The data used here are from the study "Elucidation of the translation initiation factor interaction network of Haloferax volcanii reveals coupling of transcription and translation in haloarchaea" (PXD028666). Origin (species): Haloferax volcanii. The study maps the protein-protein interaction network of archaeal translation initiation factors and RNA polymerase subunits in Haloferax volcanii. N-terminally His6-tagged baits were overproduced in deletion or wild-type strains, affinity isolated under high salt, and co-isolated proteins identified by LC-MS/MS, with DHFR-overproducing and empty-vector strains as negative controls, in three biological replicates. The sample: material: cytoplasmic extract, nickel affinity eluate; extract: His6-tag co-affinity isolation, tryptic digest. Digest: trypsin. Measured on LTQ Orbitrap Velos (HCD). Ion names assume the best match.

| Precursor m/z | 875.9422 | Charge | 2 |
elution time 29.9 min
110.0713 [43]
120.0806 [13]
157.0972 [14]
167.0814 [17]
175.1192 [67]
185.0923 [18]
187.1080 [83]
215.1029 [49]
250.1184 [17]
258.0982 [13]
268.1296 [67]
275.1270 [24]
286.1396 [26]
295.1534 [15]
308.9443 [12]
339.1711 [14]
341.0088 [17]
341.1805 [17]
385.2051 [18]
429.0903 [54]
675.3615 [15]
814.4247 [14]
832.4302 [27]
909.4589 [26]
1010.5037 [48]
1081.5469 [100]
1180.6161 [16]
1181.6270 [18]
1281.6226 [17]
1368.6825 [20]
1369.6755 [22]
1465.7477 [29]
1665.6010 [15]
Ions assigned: y(1) +R 175.1192; y(5) 675.3615; y(7) +YA 909.4589; y(8) +T 1010.5037; y(9) +A 1081.5469; y(10) +V 1180.6161; y(12) +ST 1368.6825; y(13) +P 1465.7477; b(2) +DV 215.1029; b(3) +A 286.1396; y(2)-NH3 295.1534; b(3)-H2O 268.1296; a(2) 187.1080; int(PS-CO) 157.0972; int(PS-H2O) 167.0814; int(PS) 185.0923; imm(H) 110.0713; y(10) 13C 1181.6270; y(12) 13C 1369.6755
Rank 1: DVAPSTVATYASYLHR
Match probability: 99%
Precursor error: +0.7 ppm | Explained intensity: 72% | Cleavages seen: 9 of 15 | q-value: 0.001 | Precursor neutral mass: 1749.870 Da